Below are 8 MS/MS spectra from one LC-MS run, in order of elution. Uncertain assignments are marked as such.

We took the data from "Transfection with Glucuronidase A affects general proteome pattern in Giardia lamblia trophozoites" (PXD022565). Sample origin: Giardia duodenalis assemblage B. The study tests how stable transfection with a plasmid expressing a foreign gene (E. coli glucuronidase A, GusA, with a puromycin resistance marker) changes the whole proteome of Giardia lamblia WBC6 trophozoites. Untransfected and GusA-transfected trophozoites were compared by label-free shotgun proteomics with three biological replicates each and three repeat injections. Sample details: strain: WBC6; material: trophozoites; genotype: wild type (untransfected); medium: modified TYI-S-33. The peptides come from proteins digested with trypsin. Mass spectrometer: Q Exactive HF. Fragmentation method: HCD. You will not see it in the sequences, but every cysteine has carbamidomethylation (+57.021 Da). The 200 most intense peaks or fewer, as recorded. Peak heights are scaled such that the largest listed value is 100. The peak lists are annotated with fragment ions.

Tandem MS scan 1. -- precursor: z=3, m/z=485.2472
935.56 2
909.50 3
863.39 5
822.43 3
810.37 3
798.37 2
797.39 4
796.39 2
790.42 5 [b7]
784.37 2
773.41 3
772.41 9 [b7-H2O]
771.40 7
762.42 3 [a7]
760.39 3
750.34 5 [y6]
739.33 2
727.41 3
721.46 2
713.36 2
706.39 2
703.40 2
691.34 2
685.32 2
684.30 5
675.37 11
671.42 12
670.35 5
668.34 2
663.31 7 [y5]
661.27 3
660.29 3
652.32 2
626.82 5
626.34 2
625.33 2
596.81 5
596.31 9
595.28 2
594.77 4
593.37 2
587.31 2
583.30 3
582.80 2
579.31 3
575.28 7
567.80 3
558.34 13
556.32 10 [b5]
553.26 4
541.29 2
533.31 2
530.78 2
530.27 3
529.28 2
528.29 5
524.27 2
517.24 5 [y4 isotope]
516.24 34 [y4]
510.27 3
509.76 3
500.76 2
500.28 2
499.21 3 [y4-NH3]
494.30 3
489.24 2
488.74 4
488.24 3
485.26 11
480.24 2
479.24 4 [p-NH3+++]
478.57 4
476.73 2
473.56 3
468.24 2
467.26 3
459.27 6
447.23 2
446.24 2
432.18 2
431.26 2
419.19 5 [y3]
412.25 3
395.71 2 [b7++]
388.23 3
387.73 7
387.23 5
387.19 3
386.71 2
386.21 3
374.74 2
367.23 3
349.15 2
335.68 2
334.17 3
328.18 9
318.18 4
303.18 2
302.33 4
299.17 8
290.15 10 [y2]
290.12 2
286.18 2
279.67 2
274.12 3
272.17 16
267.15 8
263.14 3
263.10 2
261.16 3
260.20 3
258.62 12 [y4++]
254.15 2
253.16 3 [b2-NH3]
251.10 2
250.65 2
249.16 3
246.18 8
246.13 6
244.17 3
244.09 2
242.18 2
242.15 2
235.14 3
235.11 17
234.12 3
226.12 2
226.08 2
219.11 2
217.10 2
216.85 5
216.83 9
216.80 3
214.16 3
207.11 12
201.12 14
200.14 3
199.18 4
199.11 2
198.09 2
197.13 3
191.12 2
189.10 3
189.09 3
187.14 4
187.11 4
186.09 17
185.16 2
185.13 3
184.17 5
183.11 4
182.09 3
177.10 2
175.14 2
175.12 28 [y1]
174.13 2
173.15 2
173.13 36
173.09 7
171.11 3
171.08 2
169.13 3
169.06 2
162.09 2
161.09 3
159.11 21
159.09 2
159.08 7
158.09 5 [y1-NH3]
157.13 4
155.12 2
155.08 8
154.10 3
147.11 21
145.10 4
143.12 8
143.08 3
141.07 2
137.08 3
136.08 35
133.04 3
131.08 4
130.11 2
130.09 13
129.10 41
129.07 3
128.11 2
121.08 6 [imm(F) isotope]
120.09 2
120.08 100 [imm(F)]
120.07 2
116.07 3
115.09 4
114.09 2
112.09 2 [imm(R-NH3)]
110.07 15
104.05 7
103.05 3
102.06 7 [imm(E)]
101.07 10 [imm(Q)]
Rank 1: IRTGQFSFPEDR at M+1
Assignment confidence: 0.99
Alternatives: none in contention
Molecular formula: C64H97N19O20
Bonds covered: 7 of 11

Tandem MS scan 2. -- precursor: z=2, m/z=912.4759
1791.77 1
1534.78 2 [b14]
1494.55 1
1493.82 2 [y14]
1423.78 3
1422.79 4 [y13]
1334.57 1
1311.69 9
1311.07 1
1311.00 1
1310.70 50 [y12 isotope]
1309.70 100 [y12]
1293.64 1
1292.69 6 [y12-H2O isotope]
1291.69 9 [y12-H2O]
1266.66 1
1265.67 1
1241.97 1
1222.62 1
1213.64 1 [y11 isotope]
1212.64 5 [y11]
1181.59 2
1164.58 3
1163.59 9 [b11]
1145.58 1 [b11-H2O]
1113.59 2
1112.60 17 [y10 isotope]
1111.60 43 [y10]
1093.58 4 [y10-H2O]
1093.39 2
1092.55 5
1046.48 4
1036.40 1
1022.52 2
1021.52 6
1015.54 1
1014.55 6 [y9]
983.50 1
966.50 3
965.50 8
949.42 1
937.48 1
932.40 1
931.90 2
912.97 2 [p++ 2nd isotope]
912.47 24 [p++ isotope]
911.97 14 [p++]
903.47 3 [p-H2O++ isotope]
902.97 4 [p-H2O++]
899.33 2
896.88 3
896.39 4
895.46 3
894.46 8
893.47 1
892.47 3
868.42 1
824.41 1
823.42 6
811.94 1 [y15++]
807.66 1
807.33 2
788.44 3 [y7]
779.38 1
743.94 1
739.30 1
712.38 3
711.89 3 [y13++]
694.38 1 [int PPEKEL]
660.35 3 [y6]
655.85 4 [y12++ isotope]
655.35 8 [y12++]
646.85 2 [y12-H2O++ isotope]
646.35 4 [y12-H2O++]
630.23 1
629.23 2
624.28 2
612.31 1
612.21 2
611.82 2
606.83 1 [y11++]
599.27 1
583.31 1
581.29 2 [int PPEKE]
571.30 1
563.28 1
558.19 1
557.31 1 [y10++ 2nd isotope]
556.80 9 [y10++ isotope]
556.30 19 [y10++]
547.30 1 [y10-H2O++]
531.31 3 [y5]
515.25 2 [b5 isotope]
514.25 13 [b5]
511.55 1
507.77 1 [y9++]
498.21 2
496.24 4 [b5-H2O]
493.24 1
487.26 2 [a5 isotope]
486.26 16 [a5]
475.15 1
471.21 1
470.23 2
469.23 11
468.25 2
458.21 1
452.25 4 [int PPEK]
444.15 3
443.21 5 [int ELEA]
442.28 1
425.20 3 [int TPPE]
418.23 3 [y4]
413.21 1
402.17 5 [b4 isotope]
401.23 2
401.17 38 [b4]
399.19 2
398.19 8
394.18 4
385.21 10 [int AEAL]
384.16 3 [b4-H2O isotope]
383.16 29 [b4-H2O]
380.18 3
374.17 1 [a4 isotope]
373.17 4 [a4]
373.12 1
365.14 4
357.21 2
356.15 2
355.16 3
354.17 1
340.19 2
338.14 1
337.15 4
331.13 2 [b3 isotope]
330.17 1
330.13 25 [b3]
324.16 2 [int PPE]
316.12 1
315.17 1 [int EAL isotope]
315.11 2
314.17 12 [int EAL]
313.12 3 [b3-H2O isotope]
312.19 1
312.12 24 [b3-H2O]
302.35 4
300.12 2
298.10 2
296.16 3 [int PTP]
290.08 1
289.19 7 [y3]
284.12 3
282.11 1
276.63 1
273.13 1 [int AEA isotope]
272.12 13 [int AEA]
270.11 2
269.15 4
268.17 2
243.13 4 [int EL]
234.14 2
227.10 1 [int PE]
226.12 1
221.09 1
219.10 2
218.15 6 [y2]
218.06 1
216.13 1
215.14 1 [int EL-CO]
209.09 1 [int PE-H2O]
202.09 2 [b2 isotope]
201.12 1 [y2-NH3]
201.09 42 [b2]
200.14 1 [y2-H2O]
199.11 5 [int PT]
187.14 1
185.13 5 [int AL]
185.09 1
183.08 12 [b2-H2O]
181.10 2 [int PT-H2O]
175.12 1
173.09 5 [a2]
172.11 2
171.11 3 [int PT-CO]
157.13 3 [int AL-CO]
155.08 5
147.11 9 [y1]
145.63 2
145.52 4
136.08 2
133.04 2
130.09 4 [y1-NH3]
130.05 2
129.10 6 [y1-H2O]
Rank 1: EAEALPTPPEKELEAAK at M+1
Assignment confidence: 0.99
Alternatives: none in contention
Molecular formula: C80H131N19O29
Bonds covered: 14 of 16

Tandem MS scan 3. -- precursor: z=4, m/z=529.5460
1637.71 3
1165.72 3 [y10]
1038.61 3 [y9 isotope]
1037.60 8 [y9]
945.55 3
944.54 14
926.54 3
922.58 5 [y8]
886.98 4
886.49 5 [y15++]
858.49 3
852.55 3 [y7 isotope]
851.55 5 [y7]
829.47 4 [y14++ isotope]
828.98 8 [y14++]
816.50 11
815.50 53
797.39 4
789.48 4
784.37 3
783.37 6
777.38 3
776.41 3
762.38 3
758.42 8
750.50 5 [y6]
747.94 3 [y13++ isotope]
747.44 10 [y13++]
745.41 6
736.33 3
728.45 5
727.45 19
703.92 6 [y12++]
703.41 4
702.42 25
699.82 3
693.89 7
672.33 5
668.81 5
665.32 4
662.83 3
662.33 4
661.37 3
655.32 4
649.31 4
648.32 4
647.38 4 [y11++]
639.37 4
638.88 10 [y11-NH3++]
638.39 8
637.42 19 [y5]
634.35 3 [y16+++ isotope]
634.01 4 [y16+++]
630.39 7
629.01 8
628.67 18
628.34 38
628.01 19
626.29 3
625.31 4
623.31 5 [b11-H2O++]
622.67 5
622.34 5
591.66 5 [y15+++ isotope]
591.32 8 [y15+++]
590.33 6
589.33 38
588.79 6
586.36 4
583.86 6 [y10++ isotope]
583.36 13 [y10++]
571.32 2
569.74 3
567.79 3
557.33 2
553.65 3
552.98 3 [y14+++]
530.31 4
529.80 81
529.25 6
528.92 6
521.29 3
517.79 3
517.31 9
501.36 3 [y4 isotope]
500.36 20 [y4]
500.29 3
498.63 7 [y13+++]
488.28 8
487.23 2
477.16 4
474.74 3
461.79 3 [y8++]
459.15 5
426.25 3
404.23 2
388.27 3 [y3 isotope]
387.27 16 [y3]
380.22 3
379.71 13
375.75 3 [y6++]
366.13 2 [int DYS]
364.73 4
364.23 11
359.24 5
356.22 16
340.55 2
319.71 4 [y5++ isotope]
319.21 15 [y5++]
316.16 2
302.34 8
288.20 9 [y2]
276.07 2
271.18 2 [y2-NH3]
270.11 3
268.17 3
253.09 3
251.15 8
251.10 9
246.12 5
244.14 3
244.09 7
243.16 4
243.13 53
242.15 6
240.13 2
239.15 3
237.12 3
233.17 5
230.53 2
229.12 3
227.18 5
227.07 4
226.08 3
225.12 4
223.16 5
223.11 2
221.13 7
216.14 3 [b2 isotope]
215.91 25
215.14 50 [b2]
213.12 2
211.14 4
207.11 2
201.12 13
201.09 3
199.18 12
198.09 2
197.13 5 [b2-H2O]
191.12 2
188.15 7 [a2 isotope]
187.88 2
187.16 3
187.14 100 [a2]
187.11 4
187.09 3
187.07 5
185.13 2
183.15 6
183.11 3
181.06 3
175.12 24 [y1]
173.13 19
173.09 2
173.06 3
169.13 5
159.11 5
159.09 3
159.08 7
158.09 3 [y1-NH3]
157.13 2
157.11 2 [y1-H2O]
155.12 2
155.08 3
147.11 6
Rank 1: TLQDYSIQKDATLHLVLR at M+1
Assignment confidence: 0.99
Alternatives: none in contention
Molecular formula: C94H156N26O29
Bonds covered: 16 of 17

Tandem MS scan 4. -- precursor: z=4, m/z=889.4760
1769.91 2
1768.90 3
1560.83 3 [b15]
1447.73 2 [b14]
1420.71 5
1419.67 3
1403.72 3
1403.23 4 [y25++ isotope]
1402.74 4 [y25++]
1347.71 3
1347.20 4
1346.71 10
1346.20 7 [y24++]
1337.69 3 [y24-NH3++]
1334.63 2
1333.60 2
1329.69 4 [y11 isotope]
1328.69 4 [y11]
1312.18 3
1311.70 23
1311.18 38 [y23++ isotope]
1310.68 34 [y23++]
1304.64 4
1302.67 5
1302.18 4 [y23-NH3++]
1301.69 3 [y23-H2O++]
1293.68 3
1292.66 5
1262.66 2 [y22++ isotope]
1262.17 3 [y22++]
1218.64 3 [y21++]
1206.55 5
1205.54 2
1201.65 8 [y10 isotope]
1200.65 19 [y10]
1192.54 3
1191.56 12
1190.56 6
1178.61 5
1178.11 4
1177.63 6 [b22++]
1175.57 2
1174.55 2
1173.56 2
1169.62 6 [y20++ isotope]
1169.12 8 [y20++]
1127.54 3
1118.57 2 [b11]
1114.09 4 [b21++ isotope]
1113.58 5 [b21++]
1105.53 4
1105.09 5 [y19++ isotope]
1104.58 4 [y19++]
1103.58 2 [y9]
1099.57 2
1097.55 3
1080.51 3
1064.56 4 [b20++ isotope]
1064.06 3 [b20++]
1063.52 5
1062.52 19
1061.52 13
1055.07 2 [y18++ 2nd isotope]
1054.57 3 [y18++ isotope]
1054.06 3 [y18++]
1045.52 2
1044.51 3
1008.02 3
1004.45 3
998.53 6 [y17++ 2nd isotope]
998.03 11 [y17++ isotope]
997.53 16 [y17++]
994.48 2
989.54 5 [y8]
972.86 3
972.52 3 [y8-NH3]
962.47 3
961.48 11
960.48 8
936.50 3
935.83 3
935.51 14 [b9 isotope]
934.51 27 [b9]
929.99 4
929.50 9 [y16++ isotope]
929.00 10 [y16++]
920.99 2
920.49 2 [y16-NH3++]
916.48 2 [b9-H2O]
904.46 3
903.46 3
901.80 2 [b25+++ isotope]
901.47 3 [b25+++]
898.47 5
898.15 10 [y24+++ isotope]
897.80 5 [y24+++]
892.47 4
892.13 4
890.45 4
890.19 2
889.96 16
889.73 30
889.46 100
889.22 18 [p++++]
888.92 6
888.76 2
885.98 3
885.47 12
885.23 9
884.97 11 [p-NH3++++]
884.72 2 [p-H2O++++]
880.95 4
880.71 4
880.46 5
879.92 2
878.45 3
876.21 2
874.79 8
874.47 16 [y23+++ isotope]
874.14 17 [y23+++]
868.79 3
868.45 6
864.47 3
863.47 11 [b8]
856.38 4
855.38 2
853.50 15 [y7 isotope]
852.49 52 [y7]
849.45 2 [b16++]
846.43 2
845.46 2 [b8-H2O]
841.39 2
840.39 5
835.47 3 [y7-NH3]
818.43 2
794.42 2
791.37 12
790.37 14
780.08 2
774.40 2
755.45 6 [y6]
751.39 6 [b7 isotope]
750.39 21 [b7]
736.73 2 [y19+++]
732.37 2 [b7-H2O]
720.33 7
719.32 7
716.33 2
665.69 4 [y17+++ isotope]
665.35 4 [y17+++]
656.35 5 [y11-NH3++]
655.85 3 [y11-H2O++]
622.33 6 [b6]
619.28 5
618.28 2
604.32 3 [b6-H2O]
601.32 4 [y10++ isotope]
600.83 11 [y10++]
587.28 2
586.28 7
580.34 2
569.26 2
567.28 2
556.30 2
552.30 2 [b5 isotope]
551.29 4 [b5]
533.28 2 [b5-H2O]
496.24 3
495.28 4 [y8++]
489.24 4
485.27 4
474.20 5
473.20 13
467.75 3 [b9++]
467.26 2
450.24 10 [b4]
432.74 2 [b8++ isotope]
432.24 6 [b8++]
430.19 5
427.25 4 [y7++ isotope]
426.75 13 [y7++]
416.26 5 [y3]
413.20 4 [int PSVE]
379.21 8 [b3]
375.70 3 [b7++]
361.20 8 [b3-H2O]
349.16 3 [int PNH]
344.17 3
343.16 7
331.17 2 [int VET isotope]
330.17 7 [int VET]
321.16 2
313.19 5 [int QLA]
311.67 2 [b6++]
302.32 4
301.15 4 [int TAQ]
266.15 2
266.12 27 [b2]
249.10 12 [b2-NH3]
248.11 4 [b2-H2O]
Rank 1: HQLATAQLAPSVETLHSTQLVQPNHPPLELQR at M+1
Assignment confidence: 0.99
Alternatives: none in contention
Molecular formula: C156H253N47O48
Bonds covered: 23 of 31

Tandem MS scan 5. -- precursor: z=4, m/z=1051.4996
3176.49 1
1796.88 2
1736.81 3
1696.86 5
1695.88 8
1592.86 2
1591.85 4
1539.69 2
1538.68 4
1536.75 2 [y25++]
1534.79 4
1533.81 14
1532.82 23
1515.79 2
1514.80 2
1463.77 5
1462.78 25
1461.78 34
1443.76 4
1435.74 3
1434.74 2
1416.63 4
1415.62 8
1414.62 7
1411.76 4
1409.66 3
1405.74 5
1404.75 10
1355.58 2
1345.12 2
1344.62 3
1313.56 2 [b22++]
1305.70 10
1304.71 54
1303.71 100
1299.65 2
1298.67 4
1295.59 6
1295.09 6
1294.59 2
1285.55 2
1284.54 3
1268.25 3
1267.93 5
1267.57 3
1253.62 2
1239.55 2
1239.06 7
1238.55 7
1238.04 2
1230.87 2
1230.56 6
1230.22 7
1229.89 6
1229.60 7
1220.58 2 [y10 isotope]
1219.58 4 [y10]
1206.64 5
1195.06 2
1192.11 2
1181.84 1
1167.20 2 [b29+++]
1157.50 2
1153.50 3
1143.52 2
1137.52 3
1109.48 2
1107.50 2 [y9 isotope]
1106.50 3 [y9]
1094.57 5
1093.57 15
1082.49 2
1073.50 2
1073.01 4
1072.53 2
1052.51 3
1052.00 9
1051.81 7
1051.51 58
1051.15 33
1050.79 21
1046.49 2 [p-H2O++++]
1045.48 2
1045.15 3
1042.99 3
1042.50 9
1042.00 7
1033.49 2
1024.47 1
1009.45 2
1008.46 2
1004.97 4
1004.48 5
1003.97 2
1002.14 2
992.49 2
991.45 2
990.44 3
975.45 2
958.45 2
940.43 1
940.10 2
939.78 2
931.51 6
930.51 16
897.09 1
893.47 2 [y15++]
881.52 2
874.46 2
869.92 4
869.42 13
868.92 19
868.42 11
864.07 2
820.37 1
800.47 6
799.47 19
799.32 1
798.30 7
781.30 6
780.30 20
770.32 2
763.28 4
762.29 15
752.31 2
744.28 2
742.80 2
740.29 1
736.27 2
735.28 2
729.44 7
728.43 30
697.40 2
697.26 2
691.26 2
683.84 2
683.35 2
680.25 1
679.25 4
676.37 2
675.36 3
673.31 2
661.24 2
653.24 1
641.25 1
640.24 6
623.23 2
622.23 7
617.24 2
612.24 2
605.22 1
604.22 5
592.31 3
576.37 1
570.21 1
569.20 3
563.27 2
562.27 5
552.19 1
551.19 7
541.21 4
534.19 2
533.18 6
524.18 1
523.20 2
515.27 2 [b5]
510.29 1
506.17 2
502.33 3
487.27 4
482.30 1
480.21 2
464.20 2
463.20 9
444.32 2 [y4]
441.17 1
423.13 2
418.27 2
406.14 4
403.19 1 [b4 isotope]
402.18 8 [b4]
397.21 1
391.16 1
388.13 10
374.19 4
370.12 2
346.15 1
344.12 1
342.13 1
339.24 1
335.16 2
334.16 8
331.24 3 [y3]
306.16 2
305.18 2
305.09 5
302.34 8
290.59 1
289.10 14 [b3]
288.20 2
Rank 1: GCALLGMECHVCCPDHKDFKPIKEVIDECEEIIAK at M+2
Assignment confidence: 0.60
Alternatives: none of these, probability 0.40

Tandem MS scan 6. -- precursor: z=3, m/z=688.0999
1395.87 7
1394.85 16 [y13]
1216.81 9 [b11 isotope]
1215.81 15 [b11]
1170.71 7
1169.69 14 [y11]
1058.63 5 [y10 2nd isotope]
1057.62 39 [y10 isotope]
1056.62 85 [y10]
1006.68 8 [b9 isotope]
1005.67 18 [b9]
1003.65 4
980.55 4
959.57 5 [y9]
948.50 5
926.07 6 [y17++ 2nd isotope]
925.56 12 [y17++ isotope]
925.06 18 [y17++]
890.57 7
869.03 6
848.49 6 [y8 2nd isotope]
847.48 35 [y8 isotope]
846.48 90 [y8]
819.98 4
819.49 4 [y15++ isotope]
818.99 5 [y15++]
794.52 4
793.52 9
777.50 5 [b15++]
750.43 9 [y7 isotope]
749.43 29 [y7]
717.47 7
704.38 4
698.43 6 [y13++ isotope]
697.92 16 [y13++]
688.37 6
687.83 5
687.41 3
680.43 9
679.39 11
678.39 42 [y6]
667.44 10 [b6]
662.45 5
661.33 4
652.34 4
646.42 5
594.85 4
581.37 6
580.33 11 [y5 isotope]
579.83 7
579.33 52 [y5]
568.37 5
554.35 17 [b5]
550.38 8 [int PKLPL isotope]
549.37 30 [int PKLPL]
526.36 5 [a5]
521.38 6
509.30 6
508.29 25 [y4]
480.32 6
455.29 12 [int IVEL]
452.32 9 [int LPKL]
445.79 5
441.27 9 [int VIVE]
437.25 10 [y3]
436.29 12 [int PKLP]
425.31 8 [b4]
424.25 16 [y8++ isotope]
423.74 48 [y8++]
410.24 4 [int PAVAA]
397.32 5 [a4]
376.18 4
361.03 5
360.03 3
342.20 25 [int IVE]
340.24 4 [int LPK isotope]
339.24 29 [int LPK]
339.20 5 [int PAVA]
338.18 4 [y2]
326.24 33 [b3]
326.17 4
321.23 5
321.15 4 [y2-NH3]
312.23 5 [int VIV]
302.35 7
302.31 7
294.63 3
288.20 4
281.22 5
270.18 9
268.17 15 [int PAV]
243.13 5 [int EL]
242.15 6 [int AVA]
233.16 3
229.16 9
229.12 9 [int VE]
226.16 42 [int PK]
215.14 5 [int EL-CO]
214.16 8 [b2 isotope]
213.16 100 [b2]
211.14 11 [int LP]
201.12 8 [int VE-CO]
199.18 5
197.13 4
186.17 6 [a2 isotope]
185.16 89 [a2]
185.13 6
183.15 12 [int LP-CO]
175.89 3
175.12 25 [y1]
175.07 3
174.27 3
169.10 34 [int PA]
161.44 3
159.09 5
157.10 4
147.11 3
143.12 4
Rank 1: IVIVELPKLPLPAVAAVYR at M+1
Assignment confidence: 0.99
Alternatives: none in contention
Molecular formula: C100H169N23O23
Bonds covered: 16 of 18

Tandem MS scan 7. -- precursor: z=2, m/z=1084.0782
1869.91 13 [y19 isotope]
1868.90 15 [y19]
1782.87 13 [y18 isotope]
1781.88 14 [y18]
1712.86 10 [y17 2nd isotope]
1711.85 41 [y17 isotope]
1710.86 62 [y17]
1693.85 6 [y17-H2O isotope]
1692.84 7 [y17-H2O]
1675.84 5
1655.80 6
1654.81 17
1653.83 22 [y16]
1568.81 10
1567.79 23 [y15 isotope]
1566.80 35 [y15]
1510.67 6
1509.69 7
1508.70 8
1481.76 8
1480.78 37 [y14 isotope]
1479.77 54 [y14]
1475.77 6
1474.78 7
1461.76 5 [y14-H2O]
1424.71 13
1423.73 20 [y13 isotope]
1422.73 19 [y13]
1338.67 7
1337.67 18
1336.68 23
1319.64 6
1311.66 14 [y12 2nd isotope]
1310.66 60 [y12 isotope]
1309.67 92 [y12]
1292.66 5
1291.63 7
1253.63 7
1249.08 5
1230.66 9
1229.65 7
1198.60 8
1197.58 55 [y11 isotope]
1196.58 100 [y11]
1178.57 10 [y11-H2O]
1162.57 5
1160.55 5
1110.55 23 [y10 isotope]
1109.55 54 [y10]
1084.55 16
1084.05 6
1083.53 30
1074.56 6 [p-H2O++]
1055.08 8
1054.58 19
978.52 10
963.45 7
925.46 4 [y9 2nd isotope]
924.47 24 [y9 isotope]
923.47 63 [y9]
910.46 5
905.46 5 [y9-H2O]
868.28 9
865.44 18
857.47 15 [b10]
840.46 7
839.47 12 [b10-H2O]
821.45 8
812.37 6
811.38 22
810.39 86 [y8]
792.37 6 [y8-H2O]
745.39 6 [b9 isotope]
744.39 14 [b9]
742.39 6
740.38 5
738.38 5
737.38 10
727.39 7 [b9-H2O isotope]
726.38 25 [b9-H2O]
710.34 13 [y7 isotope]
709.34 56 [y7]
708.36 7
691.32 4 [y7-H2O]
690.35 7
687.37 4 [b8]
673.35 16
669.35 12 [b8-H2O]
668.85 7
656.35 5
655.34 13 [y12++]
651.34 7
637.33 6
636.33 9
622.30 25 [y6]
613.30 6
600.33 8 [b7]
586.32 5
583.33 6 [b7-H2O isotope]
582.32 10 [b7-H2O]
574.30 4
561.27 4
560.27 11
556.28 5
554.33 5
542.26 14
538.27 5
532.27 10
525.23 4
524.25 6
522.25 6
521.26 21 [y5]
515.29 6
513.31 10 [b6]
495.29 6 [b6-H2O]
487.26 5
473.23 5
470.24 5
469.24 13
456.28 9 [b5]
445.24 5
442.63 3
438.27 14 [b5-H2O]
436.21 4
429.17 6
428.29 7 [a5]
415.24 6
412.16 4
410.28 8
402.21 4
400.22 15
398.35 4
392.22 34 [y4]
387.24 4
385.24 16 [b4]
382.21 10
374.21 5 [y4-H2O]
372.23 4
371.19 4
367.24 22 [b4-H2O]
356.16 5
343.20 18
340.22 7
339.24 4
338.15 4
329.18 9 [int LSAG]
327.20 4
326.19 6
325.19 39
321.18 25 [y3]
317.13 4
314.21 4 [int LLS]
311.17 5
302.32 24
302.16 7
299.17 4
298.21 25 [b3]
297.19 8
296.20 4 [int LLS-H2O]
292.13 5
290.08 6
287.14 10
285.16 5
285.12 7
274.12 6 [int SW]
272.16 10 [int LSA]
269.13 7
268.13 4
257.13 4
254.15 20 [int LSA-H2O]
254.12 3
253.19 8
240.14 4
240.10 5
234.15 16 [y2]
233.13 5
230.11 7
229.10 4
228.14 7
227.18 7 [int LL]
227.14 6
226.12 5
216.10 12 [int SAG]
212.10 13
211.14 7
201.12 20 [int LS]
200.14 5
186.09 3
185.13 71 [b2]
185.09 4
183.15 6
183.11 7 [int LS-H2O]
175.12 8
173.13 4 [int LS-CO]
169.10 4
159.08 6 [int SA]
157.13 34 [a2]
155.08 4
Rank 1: ALLSAGSSGILSWLTSTEASSK at M+1
Assignment confidence: 0.90
Alternatives: none in contention
Molecular formula: C94H156N24O34
Bonds covered: 19 of 21

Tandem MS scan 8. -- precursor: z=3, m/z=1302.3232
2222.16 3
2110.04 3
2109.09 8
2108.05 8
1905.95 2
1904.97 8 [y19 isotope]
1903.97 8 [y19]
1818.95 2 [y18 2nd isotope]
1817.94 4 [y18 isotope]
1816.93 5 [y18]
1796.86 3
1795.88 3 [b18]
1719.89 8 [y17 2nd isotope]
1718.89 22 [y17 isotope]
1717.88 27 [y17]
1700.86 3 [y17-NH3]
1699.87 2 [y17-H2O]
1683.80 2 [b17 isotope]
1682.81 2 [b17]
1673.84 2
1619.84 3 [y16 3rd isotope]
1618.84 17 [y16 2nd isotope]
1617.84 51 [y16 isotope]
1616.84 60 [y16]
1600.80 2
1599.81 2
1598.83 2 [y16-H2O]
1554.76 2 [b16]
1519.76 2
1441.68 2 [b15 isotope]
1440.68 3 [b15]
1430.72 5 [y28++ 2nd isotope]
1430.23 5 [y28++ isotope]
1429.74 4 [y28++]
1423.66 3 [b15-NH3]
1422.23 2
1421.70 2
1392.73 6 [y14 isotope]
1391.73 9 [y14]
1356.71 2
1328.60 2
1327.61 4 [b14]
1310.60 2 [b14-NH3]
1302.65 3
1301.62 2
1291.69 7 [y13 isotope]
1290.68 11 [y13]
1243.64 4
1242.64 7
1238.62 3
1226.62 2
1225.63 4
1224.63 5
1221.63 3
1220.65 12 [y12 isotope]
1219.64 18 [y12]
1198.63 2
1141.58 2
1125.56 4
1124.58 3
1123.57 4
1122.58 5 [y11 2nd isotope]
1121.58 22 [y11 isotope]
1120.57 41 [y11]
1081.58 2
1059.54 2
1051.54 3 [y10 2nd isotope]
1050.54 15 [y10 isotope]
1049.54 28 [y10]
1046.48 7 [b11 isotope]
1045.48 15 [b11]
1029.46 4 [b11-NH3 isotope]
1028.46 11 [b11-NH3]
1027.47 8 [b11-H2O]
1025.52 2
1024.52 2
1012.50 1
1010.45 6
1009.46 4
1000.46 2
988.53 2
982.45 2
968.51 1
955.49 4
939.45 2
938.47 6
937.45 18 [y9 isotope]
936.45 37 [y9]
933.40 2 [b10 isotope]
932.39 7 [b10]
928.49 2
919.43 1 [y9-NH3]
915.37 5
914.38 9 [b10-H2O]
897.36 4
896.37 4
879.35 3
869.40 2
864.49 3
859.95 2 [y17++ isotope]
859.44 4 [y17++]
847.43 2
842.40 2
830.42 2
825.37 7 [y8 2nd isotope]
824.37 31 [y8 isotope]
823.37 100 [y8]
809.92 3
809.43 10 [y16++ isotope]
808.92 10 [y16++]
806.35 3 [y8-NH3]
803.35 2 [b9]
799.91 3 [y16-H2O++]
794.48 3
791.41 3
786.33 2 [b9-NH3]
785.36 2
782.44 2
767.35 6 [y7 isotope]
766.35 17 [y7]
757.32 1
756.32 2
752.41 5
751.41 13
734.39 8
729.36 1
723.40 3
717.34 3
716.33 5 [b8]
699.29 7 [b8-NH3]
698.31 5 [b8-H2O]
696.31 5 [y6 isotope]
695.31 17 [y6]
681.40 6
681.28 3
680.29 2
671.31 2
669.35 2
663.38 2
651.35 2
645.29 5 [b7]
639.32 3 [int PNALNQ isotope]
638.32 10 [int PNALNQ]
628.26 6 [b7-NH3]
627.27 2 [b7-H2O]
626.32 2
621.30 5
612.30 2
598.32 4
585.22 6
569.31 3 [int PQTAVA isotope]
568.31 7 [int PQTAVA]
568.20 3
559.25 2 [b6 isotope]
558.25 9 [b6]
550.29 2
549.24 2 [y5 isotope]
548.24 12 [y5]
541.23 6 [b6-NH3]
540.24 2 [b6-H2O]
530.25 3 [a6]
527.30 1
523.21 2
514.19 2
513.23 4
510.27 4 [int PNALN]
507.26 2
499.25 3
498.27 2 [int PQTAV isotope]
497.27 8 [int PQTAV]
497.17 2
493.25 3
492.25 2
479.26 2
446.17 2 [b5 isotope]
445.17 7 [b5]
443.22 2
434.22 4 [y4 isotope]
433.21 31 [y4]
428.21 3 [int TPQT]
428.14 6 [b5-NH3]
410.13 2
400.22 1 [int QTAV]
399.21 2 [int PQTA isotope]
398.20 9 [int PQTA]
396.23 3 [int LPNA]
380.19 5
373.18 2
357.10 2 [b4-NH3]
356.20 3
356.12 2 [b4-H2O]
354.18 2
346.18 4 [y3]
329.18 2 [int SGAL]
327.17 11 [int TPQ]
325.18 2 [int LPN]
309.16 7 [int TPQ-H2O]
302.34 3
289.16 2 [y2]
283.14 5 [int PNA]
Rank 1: DNSGALSASELPNALNQIGFSVTPQTAVALIGAFDSGNR at M+2
Assignment confidence: 0.98
Alternatives: none in contention
Molecular formula: C168H268N48O59
Bonds covered: 29 of 38